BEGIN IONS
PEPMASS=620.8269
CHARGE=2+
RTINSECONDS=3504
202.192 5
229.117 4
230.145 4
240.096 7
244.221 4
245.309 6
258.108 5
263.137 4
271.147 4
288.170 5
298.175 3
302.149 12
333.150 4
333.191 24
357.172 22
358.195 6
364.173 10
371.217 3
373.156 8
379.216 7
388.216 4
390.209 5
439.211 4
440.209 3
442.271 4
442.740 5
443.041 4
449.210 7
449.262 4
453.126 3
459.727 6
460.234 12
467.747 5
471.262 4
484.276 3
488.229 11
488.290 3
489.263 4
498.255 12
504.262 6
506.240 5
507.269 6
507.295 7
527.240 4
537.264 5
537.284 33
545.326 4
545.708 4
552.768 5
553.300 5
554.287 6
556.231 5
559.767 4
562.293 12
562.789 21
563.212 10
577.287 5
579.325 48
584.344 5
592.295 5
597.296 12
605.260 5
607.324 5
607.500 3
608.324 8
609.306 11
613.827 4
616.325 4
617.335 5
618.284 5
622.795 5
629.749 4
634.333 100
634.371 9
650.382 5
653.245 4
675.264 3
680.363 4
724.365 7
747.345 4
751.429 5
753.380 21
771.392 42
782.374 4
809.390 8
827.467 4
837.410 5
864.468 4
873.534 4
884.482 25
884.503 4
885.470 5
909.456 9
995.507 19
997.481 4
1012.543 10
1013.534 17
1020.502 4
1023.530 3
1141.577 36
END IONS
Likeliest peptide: VEQLHPFGWK
Estimated probability: 0.99
Alternative assignments: none close
Modified residues: none
Elemental formula: C60H85N15O14
Intensity explained: 51%
Cleavages seen: 8 of 9
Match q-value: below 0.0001
Protein match: 2-oxoglutarate dehydrogenase, mitochondrial (kgd1, O74378)
Location: 920-929
Observed mass: 1239.639 Da
Order not shown by the fragments: W9-K10
Annotated peaks: b2 229.117; internal EQ-H2O 240.096; internal EQ 258.108; internal PFG 302.149; y2 333.191; b3 357.172; y3 390.209; internal HPFG 439.211; y7^2+ 442.740; internal PFGW 488.229; y8-NH3^2+ 498.255; y4 537.284; y9-H2O^2+ 562.293; y9-NH3^2+ 562.789; a5 579.325; b5 607.324; y5 634.333; y6 771.392; y7 884.482; y8-NH3 995.507; y8 1012.543; y9 1141.577

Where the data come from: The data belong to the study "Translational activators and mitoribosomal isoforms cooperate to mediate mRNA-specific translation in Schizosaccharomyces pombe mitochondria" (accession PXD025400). The sample was prepared from Schizosaccharomyces pombe 927. The sample: material: mitochondria; extract: anti-cMyc immunoprecipitate. Proteins were digested with trypsin. Instrument: timsTOF Pro.